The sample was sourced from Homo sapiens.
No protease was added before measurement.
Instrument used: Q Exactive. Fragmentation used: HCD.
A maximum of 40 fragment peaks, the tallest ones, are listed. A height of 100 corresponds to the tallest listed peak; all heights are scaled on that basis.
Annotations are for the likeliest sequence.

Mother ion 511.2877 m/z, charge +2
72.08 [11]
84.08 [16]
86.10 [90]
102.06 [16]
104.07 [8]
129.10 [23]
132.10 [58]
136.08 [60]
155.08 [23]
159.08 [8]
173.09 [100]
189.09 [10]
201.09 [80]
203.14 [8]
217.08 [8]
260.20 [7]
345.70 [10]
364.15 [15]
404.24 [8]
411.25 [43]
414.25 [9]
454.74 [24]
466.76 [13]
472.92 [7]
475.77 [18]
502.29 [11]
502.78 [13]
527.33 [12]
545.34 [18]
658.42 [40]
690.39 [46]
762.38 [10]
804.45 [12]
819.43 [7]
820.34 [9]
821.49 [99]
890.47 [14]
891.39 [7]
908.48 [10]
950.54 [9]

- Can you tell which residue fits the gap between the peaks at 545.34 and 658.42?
  The residue matching the gap of 113.08 is leucine or isoleucine (L/I), residue mass 113.08.

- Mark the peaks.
  132.10: y1 +L; 260.20: y2 +K; 545.34: y4 +RE; 658.42: y5 +L; 821.49: y6 +Y; 411.25: y6++; 950.54: y7 +E; 475.77: y7++; 201.09: b2 +AE; 364.15: b3 +Y; 762.38: b6 +LRE; 890.47: b7 +K; 527.33: y4-H2O; 466.76: y7-H2O++; 173.09: a2; 502.29: precursor-H2O++; 502.78: precursor-NH3++; 414.25: int REK; 84.08: K-NH3 immonium; 86.10: L/I immonium; 102.06: E immonium; 136.08: Y immonium

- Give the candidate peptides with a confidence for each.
  AEYLREKL, high, 99%

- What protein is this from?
  BolA-like protein 2 (BOLA2, Q9H3K6), residues 5 to 12.

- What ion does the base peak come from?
  m/z 173.09 is a2: the first 2 residues (AE), charge 1+, minus CO.

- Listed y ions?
  y1, y2, y4, y5, y6 and y7.

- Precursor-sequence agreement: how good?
  The calculated m/z comes out at 511.2875, for an error of +0.4 ppm.